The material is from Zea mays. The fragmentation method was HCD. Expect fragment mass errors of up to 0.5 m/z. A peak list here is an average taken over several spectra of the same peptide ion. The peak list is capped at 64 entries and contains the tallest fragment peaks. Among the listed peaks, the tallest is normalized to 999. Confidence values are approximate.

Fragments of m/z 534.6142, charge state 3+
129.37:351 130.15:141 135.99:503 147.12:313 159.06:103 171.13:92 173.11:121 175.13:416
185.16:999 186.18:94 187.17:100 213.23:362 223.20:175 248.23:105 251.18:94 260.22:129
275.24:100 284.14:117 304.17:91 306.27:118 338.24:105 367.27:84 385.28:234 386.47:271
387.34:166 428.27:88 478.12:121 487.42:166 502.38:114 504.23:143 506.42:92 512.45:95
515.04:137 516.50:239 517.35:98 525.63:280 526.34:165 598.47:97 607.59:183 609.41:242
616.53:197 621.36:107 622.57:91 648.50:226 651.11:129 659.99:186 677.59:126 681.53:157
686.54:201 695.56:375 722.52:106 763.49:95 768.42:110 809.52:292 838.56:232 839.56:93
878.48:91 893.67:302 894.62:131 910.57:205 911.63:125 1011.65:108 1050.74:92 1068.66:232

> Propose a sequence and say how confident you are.
- LVASYGTTSISHHTK (prob. 99%)

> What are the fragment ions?
185.16 [a(2)], 135.99 [Y immonium], 695.56 [y(13)(2+)], 213.23 [b(2)], 147.12 [y(1)], 809.52 [y(7)], 609.41 [y(5)], 385.28 [y(3)], 1068.66 [y(10)], 910.57 [y(8)], 616.53 [y(11)(2+)], 659.99 [y(12)(2+)], 911.63 [y(8) M+1], 1011.65 [y(9)], 722.52 [y(6)], 248.23 [y(2)], 506.42 [y(9)(2+) or a(5)], 367.27 [y(3)-H2O]

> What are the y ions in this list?
y1, y2, y3, y5, y6, y7, y8, y9, y10, y11, y12 and y13.

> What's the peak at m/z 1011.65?
The ion observed at m/z 1011.65 is y(9). It represents the last 9 residues (TTSISHHTK), charge 1+.